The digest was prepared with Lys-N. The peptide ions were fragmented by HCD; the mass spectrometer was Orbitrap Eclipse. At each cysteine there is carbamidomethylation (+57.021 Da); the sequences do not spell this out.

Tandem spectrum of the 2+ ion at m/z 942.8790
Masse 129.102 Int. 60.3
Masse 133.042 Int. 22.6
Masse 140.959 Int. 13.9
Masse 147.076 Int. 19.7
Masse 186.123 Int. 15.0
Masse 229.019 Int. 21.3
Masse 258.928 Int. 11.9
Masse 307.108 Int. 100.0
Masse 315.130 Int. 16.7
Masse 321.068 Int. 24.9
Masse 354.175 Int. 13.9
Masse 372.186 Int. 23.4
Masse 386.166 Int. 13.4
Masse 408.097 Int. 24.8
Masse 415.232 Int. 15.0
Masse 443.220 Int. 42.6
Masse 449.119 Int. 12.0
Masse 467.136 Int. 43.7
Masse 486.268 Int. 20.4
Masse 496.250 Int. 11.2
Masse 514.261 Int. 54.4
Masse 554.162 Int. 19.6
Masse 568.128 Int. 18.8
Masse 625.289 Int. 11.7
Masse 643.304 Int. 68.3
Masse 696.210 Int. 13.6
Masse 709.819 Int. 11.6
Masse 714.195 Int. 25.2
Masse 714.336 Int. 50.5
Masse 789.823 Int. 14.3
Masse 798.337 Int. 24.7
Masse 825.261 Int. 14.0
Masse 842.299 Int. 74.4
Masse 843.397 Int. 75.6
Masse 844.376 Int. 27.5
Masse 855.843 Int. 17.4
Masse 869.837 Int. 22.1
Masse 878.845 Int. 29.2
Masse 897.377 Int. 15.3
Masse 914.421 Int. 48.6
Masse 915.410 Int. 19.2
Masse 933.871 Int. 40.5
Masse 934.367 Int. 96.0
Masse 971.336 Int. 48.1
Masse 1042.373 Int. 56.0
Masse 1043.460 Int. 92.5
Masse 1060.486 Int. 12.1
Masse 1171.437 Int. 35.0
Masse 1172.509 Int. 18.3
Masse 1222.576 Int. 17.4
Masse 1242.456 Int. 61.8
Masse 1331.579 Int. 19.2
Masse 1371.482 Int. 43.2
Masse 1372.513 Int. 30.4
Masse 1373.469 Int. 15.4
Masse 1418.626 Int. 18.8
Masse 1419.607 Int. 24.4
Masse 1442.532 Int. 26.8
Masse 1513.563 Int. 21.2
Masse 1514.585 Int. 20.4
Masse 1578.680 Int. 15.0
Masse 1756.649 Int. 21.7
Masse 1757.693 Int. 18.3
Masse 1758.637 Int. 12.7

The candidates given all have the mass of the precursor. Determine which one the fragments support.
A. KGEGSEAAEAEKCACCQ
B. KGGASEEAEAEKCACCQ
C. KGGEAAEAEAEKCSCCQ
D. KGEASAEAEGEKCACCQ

Candidate C, KGGEAAEAEAEKCSCCQ. Matching the b and y ions to the spectrum gives 13 for A, 11 for B, 30 for C and 11 for D.

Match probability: 99%
Peak annotations: 133.04 Imm-C(cam); 147.08 y1; 186.12 b2; 307.11 y2; 315.13 internal-GGEA; 321.07 internal-CC; 354.18 b4-H2O; 372.19 b4; 408.10 internal-CSC; 415.23 a5; 443.22 b5; 467.14 y3; 486.27 a6; 496.25 b6-H2O; 514.26 b6; 554.16 y4; 568.13 internal-CSCC; 625.29 b7-H2O; 643.30 b7; 709.82 b14(2+); 714.20 y5; 714.34 b8; 789.82 b15(2+); 825.26 y6-NH3; 842.30 y6; 843.40 b9; 869.84 b16(2+); 878.85 y16(2+); 914.42 b10; 933.87 prec-H2O(2+); 934.37 prec-NH3(2+); 971.34 y7; 1042.37 y8; 1043.46 b11; 1171.44 y9; 1242.46 y10; 1331.58 b13; 1371.48 y11; 1418.63 b14; 1442.53 y12; 1513.56 y13; 1578.68 b15; 1756.65 y16